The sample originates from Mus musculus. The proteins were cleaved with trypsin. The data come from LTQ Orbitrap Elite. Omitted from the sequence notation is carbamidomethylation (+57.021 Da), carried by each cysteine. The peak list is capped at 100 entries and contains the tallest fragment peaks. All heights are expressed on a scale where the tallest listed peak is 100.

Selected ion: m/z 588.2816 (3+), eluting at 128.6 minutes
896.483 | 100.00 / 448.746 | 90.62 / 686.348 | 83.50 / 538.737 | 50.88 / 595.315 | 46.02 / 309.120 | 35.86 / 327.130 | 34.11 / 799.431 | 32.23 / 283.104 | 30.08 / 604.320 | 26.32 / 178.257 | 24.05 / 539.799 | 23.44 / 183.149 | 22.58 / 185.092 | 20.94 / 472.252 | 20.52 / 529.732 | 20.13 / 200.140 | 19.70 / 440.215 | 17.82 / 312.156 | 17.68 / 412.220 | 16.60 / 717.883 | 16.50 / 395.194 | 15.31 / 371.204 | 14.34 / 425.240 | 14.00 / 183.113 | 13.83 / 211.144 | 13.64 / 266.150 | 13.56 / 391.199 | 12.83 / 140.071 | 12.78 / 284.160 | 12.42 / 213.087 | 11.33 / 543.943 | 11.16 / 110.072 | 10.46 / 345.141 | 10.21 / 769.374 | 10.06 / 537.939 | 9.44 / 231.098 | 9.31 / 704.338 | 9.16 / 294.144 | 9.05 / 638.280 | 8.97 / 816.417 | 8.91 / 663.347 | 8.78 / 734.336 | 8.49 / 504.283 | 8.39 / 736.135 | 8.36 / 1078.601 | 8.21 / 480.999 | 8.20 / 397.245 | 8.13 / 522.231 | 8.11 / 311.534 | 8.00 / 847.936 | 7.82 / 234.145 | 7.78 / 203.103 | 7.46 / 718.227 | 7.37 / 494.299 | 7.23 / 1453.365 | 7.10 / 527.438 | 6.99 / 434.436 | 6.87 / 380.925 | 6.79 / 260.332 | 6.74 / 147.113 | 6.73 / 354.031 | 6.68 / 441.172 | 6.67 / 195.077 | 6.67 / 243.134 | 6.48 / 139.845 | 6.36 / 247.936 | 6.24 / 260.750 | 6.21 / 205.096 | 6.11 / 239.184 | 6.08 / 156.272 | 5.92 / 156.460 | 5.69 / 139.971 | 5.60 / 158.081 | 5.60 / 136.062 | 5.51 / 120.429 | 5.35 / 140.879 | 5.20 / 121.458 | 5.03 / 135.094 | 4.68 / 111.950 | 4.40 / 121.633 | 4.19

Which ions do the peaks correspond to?
147.113 y_1 +K, 234.145 y_2 +S, 371.204 y_3 +H, 472.252 y_4 +T, 294.144 y_5(2+) +D, 686.348 y_6 +V, 799.431 y_7 +L, 896.483 y_8 +P, 448.746 y_8(2+), 231.098 b_2 +ET, 345.141 b_3 +N, 1078.601 y_10-98, 539.799 y_10-98(2+), 604.320 y_11-98(2+), 717.883 y_13-98(2+), 213.087 b_2-18, 327.130 b_3-18, 440.215 b_4-18, 769.374 b_7-98, 203.103 a_2, 183.149 int. LP-28, 211.144 int. LP, 243.134 int. LE, 425.240 int. PLVD, 441.172 int. DTHS, 663.347 int. PLVDTH, 110.072 immonium H

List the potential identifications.
ETNLES[Phospho]LPLVDTHSK
Est. probability: 0.99

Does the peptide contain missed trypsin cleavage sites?
No missed sites.

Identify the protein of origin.
Vimentin (Vim, P20152), residues 425 to 439.